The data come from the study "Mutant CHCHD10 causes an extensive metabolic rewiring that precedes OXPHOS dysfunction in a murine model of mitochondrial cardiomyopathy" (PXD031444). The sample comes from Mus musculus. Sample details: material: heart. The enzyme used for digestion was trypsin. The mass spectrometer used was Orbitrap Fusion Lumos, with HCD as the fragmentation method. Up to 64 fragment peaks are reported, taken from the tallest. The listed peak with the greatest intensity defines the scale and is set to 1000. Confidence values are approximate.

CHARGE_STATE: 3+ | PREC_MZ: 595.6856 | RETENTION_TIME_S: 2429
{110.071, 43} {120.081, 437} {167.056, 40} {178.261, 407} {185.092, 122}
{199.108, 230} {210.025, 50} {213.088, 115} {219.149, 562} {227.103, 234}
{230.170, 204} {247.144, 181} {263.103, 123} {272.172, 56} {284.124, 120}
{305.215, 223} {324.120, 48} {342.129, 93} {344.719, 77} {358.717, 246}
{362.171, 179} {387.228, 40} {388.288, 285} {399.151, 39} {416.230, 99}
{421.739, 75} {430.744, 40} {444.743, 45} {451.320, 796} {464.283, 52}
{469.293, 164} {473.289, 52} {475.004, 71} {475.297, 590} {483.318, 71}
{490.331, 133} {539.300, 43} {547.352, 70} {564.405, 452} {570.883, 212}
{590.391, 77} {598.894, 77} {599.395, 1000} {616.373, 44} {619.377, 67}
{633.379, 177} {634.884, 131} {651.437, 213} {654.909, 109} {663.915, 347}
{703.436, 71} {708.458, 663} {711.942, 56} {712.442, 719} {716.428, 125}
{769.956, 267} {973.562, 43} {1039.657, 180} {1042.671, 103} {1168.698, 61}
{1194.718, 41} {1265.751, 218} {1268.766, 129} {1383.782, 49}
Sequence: VFDPEGK(+304.21)GSLK(+304.21), 99%
PTMs: a TMTpro tag on K7 and a TMTpro tag on K11; Molecular formula: C69[13C]14H135N15[15N]4O23; Theoretical neutral mass: 1784.0329 Da; Matched intensity: 72%; From protein: Myosin regulatory light chain 2, ventricular/cardiac muscle isoform (Myl2, P51667)
Identified fragments: 120.081 Imm-F; 185.092 internal-DP-CO; 199.108 internal-PE-CO; 213.088 internal-DP; 219.149 a2; 227.103 internal-PE; 247.144 b2; 263.103 internal-FD; 284.124 internal-PEG; 305.215 cleaved tag; 324.120 internal-DPE-H2O; 342.129 internal-DPE; 362.171 b3; 399.151 internal-DPEG; 451.320 y1; 475.297 y8+++; 490.331 internal-GK(+304.21); 539.300 b7++; 547.352 internal-GK(+304.21)G; 564.405 y2; 570.883 y5++; 590.391 y6-H2O++; 599.395 y6++; 619.377 internal-EGK(+304.21); 651.437 y3; 654.909 y7-H2O++; 663.915 y7++; 703.436 y8-H2O++; 708.458 y4; 712.442 y8++; 716.428 internal-PEGK(+304.21); 769.956 y9++